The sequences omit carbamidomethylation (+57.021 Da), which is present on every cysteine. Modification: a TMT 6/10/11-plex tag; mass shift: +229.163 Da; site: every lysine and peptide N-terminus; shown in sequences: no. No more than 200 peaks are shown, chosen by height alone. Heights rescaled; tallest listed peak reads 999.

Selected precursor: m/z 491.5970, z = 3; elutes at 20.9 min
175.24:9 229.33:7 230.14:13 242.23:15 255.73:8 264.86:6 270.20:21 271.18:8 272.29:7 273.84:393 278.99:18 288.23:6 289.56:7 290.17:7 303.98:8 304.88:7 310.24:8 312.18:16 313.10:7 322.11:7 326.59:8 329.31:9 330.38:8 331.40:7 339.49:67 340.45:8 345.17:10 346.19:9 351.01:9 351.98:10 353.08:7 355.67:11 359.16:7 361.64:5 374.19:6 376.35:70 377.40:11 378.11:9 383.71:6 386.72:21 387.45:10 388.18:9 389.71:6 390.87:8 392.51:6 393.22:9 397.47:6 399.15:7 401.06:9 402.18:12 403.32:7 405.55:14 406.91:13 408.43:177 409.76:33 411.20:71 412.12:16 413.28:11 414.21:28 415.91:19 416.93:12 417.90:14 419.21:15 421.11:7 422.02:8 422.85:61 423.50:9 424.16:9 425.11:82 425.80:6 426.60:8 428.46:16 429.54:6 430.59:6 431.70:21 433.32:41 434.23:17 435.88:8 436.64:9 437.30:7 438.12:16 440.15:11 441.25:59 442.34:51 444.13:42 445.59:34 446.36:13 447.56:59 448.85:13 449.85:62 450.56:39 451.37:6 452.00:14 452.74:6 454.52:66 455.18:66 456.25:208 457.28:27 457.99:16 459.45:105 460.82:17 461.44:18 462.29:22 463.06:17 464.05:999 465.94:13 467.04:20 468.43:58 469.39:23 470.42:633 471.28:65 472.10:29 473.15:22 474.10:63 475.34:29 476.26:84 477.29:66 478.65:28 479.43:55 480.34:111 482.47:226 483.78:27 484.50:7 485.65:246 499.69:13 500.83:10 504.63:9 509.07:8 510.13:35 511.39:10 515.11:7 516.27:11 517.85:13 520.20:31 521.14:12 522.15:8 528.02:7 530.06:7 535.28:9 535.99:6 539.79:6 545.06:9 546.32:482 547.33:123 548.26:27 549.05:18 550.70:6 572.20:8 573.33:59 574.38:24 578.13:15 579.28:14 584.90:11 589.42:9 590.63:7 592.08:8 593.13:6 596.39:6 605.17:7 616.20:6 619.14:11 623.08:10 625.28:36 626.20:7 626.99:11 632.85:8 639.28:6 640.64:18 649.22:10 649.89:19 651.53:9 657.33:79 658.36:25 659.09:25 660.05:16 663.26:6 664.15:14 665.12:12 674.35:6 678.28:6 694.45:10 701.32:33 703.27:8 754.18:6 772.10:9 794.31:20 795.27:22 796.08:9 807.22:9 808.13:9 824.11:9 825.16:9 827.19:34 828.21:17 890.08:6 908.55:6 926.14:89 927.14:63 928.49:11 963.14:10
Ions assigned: y6++ = 386.72, y3 = 411.20, y3 iso1 = 412.12, b5++ = 425.11, b6++ = 482.47, precursor-H2O+++ = 485.65, b3 = 573.33, b3 iso1 = 574.38, y5 = 625.28, y5 iso1 = 626.20, b4 = 701.32
Hits:
#1 TLEQM(ox)DVVHR, fairly confident
Molecular formula: C59[13C]4H106N17[15N]O20S
Backbone bonds with an ion: 5 of 9
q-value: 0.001
Organism: Homo sapiens
Order taken from the database: T1-E3, V8-R10

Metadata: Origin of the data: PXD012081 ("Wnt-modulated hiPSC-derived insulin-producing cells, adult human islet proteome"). Source organism: Homo sapiens. Experimental condition: run type: fraction series; material: hiPSC-derived pancreatic endocrine cells and adult pancreatic islets (mixed in TMT pool); extract: basic pH reversed-phase peptide fraction. The proteins were cleaved with trypsin. Peptides were fragmented with CID and the spectra were recorded on Orbitrap Fusion. Low-resolution MS/MS; allow 0.5 m/z on fragment masses.